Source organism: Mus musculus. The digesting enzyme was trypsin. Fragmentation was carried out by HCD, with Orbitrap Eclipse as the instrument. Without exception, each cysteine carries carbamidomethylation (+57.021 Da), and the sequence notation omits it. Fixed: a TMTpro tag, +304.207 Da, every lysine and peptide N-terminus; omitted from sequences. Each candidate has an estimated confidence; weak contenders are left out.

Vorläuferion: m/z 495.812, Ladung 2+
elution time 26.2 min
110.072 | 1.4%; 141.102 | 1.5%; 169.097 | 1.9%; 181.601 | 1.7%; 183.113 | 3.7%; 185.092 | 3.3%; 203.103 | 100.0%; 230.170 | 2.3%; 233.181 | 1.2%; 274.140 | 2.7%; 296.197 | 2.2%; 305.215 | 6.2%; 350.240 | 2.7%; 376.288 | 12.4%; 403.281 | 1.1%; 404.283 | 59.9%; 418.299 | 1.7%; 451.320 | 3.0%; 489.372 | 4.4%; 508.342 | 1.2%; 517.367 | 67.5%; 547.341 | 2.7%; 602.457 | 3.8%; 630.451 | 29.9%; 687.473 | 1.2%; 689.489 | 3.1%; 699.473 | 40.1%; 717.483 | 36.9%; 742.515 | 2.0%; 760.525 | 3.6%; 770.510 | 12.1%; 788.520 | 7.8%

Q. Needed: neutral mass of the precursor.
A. 989.609 Da, the result of (m/z minus 1.00728) times 2.

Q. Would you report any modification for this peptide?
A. The answer is no.

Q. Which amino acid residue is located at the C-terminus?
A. S, that is, serine.

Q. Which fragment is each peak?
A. y2 +PS at 203.103, y3 +A at 274.140, b1 +V at 404.283, b2 +I at 517.367, b3 +I at 630.451, b4 +S at 717.483, b5 +A at 788.520, y2-H2O at 185.092, b4-H2O at 699.473, b5-H2O at 770.510, a1 at 376.288, a2 at 489.372, a3 at 602.457, a4 at 689.489, a5 at 760.525, int. AP-CO at 141.102, int. AP at 169.097, tag ion at 305.215

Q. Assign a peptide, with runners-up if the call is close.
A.
1. VIISAPS [0.95]

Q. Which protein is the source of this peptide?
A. Glyceraldehyde-3-phosphate dehydrogenase (Gapdh, P16858), residues 117 to 123; number of other genes with the same peptide: 4.

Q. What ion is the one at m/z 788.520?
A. Identity of m/z 788.520: b5 - the first 5 residues (VIISA), charge 1+.

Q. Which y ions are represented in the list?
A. y2 and y3.